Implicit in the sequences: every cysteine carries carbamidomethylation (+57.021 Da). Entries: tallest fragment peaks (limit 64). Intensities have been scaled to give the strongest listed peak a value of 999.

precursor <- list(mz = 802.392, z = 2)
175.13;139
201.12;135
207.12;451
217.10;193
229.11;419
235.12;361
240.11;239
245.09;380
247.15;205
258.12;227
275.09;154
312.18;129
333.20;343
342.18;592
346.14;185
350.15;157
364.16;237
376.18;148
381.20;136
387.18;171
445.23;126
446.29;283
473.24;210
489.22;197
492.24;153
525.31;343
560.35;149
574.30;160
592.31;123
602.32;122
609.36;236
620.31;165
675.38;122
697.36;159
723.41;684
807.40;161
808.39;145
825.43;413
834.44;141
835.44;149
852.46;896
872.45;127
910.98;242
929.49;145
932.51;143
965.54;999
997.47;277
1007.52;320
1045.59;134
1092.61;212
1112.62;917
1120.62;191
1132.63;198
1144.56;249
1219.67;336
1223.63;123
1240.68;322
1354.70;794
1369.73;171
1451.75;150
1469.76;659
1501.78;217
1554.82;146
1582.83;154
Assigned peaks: [(333.20, "y3 +T[Formyl]GK"), (446.29, "y4 +L"), (609.36, "y5 +Y"), (723.41, "y6 +N"), (852.46, "y7 +E"), (965.54, "y8 +L"), (1112.62, "y9 +F"), (1240.68, "y10 +Q"), (1369.73, "y11 +E"), (235.12, "b2 +SF"), (364.16, "b3 +E"), (492.24, "b4 +Q"), (592.31, "y5-NH3"), (834.44, "y7-H2O"), (835.44, "y7-NH3"), (1223.63, "y10-NH3"), (217.10, "b2-H2O"), (346.14, "b3-H2O"), (207.12, "a2")]
Best candidate: SFEQFLENYLT[Formyl]GK (0.85)
Mods: formylation on T11 | Formula: C74H106N16O24 | Theoretical neutral mass: 1602.7566 Da | Taxon: Sparus aurata

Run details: The biological source of the sample is Sparus aurata. The digest was prepared with trypsin. Spectra from Q-Tof Ultima. Expect fragment mass errors of up to 0.5 m/z.